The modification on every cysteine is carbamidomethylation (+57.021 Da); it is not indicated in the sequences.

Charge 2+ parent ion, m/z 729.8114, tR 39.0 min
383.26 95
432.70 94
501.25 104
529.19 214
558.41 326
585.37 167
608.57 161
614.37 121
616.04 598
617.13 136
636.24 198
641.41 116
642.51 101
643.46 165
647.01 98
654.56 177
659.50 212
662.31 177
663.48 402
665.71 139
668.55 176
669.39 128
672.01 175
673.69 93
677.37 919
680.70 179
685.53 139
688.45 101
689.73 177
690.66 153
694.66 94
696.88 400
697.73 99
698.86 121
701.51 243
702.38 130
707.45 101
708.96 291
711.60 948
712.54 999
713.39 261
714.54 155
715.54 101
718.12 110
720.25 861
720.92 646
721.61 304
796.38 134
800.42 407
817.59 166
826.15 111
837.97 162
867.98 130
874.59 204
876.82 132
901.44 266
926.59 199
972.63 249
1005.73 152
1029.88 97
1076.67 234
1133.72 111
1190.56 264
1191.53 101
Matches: {"GVGSN(+0.98)AATSQMAGGYS": "90%"}
Precursor mass error: -0.7 ppm | Bonds covered: 8 of 15 | Protein: Plasmolipin (Pllp, Q9DCU2) | Residues: 167-182 | Residues whose order the peaks leave open: G1-A6, S9-Q10, Y15-S16
Fragment annotation: y4+ 383.26, b7+ 558.41, y6+ 585.37, b8-H2O+ 641.41, b8+ 659.50, parent-H2O++ 720.92, y8+ 800.42, b10+ 874.59, y9+ 901.44, y10+ 972.63, b11+ 1005.73, b12+ 1076.67, b13+ 1133.72, b14+ 1190.56, b14+ M+1 1191.53

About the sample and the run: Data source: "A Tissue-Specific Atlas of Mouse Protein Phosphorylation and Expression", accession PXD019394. The sample was obtained from Mus musculus. Sample details: run type: fraction series; material: brain; extract: whole proteome, in-gel tryptic digest; fraction: 11. Proteins were digested with trypsin. Precursors were fragmented using CID; instrument: LTQ Orbitrap. Fragment tolerance: 0.5 m/z.